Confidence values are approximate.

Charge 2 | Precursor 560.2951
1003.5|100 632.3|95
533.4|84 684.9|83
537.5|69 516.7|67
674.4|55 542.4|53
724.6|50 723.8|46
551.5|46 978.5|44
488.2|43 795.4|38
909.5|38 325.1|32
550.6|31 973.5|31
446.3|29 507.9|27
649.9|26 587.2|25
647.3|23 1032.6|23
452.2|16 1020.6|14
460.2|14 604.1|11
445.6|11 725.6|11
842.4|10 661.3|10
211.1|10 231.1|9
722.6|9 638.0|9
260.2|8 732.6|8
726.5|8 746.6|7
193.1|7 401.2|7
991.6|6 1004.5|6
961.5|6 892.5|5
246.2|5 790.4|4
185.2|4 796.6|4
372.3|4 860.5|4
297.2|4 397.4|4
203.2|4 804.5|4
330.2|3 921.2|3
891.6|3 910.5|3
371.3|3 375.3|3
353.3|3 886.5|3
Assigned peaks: 260.2 -> y2, 330.2 -> b2, 488.2 -> a4, 551.5 -> parent-H2O++, 587.2 -> y6-NH3, 604.1 -> y6, 790.4 -> y8, 842.4 -> b8-H2O, 860.5 -> b8, 973.5 -> b9
Proposed peptides:
1. [+42.0106]-RMSVTEGGIK (very weak)

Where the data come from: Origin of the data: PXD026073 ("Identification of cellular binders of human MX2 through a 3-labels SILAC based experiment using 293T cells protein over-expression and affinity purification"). The sample under study is from Homo sapiens. Conditions of this sample: strain: 293T; material: cell lysate; extract: streptavidin affinity purification. The protease here was trypsin. Acquisition was done on LTQ Orbitrap Velos. The fragment scans are low resolution (about ±0.5 m/z).